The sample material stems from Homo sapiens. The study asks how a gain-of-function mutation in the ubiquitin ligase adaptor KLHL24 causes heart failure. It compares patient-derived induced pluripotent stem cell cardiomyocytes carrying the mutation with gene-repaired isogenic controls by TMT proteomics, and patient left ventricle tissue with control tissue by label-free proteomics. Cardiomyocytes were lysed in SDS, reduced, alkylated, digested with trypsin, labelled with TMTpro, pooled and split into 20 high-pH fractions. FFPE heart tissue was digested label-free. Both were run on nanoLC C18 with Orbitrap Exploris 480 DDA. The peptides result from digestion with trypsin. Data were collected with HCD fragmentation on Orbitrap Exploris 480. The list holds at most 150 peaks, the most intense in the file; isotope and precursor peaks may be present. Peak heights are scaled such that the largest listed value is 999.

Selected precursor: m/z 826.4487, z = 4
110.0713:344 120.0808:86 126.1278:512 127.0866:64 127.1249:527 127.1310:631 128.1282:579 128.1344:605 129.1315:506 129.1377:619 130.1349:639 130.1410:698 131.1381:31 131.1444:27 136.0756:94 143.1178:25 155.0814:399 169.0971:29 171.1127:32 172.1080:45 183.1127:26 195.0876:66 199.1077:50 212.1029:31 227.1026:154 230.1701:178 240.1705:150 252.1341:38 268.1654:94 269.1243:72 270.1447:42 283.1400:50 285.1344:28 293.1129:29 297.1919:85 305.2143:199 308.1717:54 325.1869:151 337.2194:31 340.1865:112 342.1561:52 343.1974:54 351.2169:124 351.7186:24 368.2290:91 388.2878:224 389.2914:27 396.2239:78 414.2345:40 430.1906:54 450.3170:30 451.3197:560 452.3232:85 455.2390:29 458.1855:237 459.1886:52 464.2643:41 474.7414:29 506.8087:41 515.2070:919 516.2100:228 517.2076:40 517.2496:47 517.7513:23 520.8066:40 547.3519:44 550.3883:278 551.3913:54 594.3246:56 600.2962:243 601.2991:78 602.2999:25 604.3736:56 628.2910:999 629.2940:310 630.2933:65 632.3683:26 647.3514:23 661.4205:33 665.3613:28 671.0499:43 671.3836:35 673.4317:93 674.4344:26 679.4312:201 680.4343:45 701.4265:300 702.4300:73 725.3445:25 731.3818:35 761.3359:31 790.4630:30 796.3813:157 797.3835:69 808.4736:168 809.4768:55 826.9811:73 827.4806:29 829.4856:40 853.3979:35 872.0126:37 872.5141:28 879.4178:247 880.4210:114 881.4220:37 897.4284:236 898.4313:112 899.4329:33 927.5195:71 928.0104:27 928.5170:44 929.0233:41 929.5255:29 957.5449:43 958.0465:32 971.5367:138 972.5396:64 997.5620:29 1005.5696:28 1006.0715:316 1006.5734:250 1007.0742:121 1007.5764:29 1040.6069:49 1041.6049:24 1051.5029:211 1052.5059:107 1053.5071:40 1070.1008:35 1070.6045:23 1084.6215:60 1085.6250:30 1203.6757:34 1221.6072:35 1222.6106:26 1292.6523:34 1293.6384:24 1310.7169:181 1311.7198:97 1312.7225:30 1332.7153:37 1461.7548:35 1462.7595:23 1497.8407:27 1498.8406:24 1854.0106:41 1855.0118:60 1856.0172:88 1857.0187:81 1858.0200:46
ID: (ac)-MFHGIPATPGIGAPGNK(tmtpro)PELYEEVK(tmtpro)
Posterior probability: 99%
Monoisotopic mass: 3301.7666 Da | Matched intensity: 87% | Backbone bonds with an ion: 19 of 24 | From protein: Vacuolar protein sorting-associated protein 28 homolog (VPS28, Q9UK41) | Protein positions: 1-25 | Species: Homo sapiens | Measured neutral mass: 3301.766 Da | Order not shown by the fragments: M1-H3, P9-G10, G15-N16, P18-E19
Assigned peaks: 628.2910 -> b5+, 515.2070 -> b4+, 130.1410 -> tag reporter, 130.1349 -> tag reporter, 127.1310 -> tag reporter, 129.1377 -> tag reporter, 128.1344 -> tag reporter, 128.1282 -> tag reporter, 451.3197 -> y1+, 127.1249 -> tag reporter, 126.1278 -> tag reporter, 129.1315 -> tag reporter, 155.0814 -> internal PG, 110.0713 -> Imm-H, 1006.0715 -> y12++, 629.2940 -> b5+ isotope, 701.4265 -> internal PGNK(tmtpro), 550.3883 -> y2+, 1006.5734 -> y12++ isotope, 879.4178 -> b8-H2O+, 600.2962 -> a5+, 458.1855 -> b3+, 897.4284 -> b8+, 516.2100 -> b4+ isotope, 1051.5029 -> b10+, 679.4312 -> y3+, 305.2143 -> intact tag, 1310.7169 -> y8+, 808.4736 -> y4+, 796.3813 -> b7+, 227.1026 -> internal PE, 325.1869 -> internal PGIG, 971.5367 -> y5+, 1007.0742 -> y12++ 2nd isotope, 880.4210 -> b8-H2O+ isotope, 898.4313 -> b8+ isotope, 340.1865 -> internal PEL, 1052.5059 -> b10+ isotope, 1311.7198 -> y8+ isotope, 268.1654 -> internal GIP, 136.0756 -> Imm-Y, 120.0808 -> Imm-F, 452.3232 -> y1+ isotope, 396.2239 -> y4-NH3++, 601.2991 -> a5+ isotope, 702.4300 -> internal PGNK(tmtpro) isotope, 269.1243 -> internal PGN, 927.5195 -> internal PGNK(tmtpro)PE, 797.3835 -> b7+ isotope, 195.0876 -> internal HG, 630.2933 -> b5+ 2nd isotope, 127.0866 -> internal PG-CO, 972.5396 -> y5+ isotope, 1084.6215 -> y6+, 604.3736 -> internal GNK(tmtpro), 809.4768 -> y4+ isotope, 430.1906 -> a3+, 551.3913 -> y2+ isotope, 308.1717 -> internal HGI, 342.1561 -> internal FHG, 459.1886 -> b3+ isotope, 199.1077 -> internal TP, 283.1400 -> internal GAPG, 517.2496 -> b10-H2O++, 680.4343 -> y3+ isotope, 547.3519 -> internal NK(tmtpro), 928.5170 -> internal PGNK(tmtpro)PE isotope, 957.5449 -> y11++, 671.0499 -> y12+++, 270.1447 -> internal PAT, 1053.5071 -> b10+ 2nd isotope, 252.1341 -> internal PAT-H2O, 881.4220 -> b8-H2O+ 2nd isotope, 872.0126 -> y9++, 1070.1008 -> y14++, 1221.6072 -> b12+, 671.3836 -> y12+++ isotope, 1203.6757 -> y17++, 1292.6523 -> b13+, 661.4205 -> y3-H2O+, 899.4329 -> b8+ 2nd isotope, 171.1127 -> internal GI, 958.0465 -> y11++ isotope, 131.1381 -> tag reporter, 761.3359 -> internal PELYEE, 790.4630 -> y4-H2O+, 1312.7225 -> y8+ 2nd isotope, 1085.6250 -> y6+ isotope, 455.2390 -> internal FHGI, 1007.5764 -> y12++ 3rd isotope, 169.0971 -> internal PA, 293.1129 -> internal YE, 929.5255 -> internal PGNK(tmtpro)PE 2nd isotope, 285.1344 -> internal FH, 872.5141 -> y9++ isotope, 131.1444 -> tag reporter, 1222.6106 -> b12+ isotope, 725.3445 -> b6+, 602.2999 -> a5+ 2nd isotope, 143.1178 -> internal GI-CO, 517.7513 -> b10-H2O++ isotope, 647.3514 -> y8-NH3++, 1070.6045 -> y14++ isotope